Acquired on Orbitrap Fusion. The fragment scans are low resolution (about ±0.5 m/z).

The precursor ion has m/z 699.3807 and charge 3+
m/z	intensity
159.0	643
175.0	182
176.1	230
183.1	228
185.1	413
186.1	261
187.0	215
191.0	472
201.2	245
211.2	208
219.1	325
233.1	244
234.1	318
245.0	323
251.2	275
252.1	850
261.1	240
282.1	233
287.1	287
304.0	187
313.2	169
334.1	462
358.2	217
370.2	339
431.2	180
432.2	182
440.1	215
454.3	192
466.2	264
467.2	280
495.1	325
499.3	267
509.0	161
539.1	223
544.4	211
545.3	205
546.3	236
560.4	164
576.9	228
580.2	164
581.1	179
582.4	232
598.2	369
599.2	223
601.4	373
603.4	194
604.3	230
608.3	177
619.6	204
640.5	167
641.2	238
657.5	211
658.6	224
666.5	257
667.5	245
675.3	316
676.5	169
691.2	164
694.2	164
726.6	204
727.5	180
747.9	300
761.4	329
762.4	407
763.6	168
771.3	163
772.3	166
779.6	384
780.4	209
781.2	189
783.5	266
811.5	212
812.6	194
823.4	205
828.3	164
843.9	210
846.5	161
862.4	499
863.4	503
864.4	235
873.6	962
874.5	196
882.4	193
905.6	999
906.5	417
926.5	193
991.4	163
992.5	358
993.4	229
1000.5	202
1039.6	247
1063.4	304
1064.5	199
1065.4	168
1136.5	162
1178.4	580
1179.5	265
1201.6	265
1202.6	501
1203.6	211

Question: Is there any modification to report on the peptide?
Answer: Yes, the following: oxidation on M5, a heavy SILAC label on K12, a heavy SILAC label on K16 and a heavy SILAC label on K18.

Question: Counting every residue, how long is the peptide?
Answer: 18 residues in total.

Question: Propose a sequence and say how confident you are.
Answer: TGQPM[+15.9949]IHIYLDK[+8.0142]ETGK[+8.0142]PK[+8.0142]
Conf.: confident, 99%

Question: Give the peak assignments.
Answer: y15^2+ 905.6, y2 252.1, b2 159.0, y10 1202.6, y3-H2O 370.2, y2-H2O 234.1, y6 675.3, b3 287.1, y13^2+ 783.5, y9 1039.6, y5 546.3, y11^2+ 658.6, y7 811.5, y10 M+1 1203.6, y8 926.5, y6 M+1 676.5

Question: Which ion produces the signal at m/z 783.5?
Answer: The peak at m/z 783.5 is y13^2+: the last 13 residues (IHIYLDKETGKPK), charge 2+.

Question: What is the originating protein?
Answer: RNA-binding protein EWS (EWSR1, Q01844), residues 393 to 410.